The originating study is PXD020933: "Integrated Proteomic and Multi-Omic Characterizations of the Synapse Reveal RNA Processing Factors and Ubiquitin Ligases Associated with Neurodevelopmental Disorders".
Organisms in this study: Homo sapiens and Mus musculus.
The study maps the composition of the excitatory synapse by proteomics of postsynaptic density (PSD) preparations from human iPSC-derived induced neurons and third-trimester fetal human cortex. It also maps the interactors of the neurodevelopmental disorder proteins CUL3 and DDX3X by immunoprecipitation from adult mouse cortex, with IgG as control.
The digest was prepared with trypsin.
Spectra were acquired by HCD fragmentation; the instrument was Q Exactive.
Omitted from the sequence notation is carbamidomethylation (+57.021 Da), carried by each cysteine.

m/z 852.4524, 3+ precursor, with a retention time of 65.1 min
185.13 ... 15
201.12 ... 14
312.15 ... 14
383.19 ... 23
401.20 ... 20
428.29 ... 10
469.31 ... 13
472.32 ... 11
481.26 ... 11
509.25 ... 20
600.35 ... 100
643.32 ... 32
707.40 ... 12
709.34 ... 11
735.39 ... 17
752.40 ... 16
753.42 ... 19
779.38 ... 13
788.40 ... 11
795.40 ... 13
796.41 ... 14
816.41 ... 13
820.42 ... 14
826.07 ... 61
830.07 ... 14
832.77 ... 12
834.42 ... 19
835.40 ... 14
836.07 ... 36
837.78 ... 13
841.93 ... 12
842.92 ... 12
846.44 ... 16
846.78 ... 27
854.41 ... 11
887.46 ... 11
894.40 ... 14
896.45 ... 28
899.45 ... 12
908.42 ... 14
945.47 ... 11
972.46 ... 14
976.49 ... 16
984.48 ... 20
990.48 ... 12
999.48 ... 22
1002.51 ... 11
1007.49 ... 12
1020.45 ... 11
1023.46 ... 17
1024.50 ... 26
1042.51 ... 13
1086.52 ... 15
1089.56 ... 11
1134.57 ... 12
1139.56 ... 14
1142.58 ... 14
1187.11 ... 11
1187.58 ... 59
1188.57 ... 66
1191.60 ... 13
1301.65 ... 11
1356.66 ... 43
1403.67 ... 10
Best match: (+26)-RQIQSLTCEVDGLRGTNEALLR (prob. 30%)
Marked peaks:
185.13 ... 15 = unassigned
201.12 ... 14 = unassigned
312.15 ... 14 = unassigned
383.19 ... 23 = unassigned
401.20 ... 20 = unassigned
428.29 ... 10 = unassigned
469.31 ... 13 = unassigned
472.32 ... 11 = y(4)
481.26 ... 11 = unassigned
509.25 ... 20 = unassigned
600.35 ... 100 = y(11)²⁺
643.32 ... 32 = unassigned
707.40 ... 12 = y(13)²⁺
709.34 ... 11 = unassigned
735.39 ... 17 = unassigned
752.40 ... 16 = unassigned
753.42 ... 19 = unassigned
779.38 ... 13 = unassigned
788.40 ... 11 = unassigned
795.40 ... 13 = unassigned
796.41 ... 14 = unassigned
816.41 ... 13 = unassigned
820.42 ... 14 = unassigned
826.07 ... 61 = unassigned
830.07 ... 14 = unassigned
832.77 ... 12 = unassigned
834.42 ... 19 = unassigned
835.40 ... 14 = unassigned
836.07 ... 36 = unassigned
837.78 ... 13 = unassigned
841.93 ... 12 = b(14)²⁺
842.92 ... 12 = y(15)-H2O²⁺
846.44 ... 16 = precursor-H2O³⁺
846.78 ... 27 = precursor-NH3³⁺
854.41 ... 11 = unassigned
887.46 ... 11 = unassigned
894.40 ... 14 = unassigned
896.45 ... 28 = unassigned
899.45 ... 12 = unassigned
908.42 ... 14 = unassigned
945.47 ... 11 = unassigned
972.46 ... 14 = unassigned
976.49 ... 16 = unassigned
984.48 ... 20 = unassigned
990.48 ... 12 = unassigned
999.48 ... 22 = unassigned
1002.51 ... 11 = y(18)²⁺
1007.49 ... 12 = unassigned
1020.45 ... 11 = unassigned
1023.46 ... 17 = unassigned
1024.50 ... 26 = unassigned
1042.51 ... 13 = b(18)²⁺
1086.52 ... 15 = unassigned
1089.56 ... 11 = unassigned
1134.57 ... 12 = b(20)²⁺
1139.56 ... 14 = unassigned
1142.58 ... 14 = b(9)
1187.11 ... 11 = y(21)²⁺
1187.58 ... 59 = unassigned
1188.57 ... 66 = unassigned
1191.60 ... 13 = unassigned
1301.65 ... 11 = unassigned
1356.66 ... 43 = b(11)
1403.67 ... 10 = unassigned